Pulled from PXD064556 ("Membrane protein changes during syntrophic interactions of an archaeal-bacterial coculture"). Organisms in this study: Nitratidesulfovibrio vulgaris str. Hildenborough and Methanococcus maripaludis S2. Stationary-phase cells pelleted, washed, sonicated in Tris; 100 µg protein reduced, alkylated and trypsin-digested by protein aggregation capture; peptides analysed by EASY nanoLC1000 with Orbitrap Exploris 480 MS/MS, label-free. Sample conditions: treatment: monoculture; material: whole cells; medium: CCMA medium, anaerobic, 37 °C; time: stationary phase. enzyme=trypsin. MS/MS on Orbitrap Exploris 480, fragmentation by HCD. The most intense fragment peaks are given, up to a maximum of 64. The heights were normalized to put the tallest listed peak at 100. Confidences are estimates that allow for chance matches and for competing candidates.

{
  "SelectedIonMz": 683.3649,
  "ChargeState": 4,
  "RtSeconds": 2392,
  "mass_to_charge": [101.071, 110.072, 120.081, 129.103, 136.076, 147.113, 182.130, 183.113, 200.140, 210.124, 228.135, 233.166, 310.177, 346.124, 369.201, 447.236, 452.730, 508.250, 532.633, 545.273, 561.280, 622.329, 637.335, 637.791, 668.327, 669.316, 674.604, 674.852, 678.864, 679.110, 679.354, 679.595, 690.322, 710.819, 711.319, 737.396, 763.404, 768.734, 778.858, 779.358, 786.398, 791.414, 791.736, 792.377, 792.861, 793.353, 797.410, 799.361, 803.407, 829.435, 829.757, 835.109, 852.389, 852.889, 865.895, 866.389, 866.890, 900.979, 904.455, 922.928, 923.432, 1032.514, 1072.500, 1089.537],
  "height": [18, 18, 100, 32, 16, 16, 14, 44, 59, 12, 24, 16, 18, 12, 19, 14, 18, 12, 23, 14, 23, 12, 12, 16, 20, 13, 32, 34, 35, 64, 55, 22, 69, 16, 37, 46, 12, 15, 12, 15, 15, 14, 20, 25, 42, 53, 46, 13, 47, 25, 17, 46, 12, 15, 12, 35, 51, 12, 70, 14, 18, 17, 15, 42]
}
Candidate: QVLSEEMIKKLENVGQTIENHYK (prob. 99%)
Formula: C119H196N32O39S; Observed mass: 2729.430 Da; Order taken from the database: Q1-V2, S4-I8, K9-V14
Annotated peaks: 904.455 [y7], 690.322 [y5], 679.110 [parent-NH3^4], 200.140 [a2], 679.354 [parent-NH3^4 isotope], 803.407 [y6], 797.410 [y20^3], 835.109 [y21^3], 1089.537 [y9], 678.864 [parent-H2O^4], 129.103 [y1-H2O], 228.135 [b2], 561.280 [y4], 668.327 [b6-H2O], 452.730 [y7^2], 310.177 [y2], 101.071 [a1], 110.072 [Imm-H], 1032.514 [y8], 147.113 [y1], 136.076 [Imm-Y], 1072.500 [y9-NH3], 447.236 [y3], 545.273 [y9^2], 799.361 [b7-H2O], 669.316 [b6-NH3], 763.404 [b13-NH3^2], 900.979 [y15^2], 508.250 [y8-NH3^2], 210.124 [b2-H2O], 346.124 [SEE internal]